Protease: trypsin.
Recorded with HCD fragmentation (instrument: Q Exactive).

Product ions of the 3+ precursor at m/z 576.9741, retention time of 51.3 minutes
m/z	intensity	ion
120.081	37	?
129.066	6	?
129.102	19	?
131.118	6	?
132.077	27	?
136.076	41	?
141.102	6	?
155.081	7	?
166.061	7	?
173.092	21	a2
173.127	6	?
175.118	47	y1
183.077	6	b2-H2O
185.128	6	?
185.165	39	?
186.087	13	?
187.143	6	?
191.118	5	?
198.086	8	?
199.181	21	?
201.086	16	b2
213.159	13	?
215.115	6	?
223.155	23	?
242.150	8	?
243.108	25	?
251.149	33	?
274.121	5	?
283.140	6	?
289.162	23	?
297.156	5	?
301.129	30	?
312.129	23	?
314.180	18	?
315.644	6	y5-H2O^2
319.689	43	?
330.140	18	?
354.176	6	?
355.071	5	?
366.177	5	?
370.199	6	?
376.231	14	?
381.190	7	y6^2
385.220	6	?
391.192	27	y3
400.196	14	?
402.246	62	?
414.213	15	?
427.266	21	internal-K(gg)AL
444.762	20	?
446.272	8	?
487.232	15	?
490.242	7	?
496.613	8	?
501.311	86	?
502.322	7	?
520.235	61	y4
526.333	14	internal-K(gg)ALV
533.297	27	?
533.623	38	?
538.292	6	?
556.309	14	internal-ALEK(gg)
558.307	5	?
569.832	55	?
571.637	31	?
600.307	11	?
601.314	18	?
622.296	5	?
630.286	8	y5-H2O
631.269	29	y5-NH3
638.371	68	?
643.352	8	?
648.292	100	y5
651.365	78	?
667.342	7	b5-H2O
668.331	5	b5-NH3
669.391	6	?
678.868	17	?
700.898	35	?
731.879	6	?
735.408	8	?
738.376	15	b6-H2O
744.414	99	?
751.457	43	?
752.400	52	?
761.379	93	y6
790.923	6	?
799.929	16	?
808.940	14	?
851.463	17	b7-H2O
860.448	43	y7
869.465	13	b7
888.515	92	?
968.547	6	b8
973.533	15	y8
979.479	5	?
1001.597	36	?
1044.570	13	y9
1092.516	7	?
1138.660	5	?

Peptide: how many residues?
Residue count: 14.

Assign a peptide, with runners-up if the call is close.
1. EALEK(gg)ALVIQESER [confident]

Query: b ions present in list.
b2, b7 and b8.